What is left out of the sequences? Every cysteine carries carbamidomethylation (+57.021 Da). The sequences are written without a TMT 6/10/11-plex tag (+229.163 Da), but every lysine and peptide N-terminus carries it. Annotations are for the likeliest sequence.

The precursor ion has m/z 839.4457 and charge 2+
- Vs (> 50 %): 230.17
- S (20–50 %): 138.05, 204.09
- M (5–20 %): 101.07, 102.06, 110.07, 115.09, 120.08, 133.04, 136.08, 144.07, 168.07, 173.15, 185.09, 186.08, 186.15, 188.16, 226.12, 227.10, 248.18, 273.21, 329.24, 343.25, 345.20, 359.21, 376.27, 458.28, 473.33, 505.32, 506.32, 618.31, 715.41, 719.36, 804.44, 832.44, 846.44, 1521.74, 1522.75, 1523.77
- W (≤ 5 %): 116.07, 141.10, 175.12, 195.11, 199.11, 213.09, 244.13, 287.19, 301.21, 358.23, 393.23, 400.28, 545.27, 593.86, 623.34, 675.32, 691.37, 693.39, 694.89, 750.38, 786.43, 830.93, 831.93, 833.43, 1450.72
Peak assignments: 376.27 y1 +K, 505.32 y2 +E, 846.44 y5 +PED, 345.20 b1 +D, 458.28 b2 +I, 618.31 b3 +C, 719.36 b4 +T, 832.44 b5 +L, 830.93 prec-17(2+), 102.06 E immonium, 133.04 C(cam) immonium, 230.17 whole tag
Candidate: DICTLPEDEK
Certainty: 99%
PTMs: only the fixed ones
Mass error: +4.3 ppm
Bonds covered: 7 of 9
Protein match: Albumin (ALB, P35747)
Protein positions: 535-544
Species: Equus caballus
Termini: one end was not made by the enzyme
Residues the ladder does not order: P6-D8

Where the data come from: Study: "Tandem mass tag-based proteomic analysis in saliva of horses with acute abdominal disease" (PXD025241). Material from Equus caballus was analysed. Sample details: material: saliva; mixed conditions: acute abdominal disease and healthy horses with pooled internal standard. Digestion enzyme: trypsin. The instrument was Q Exactive Plus.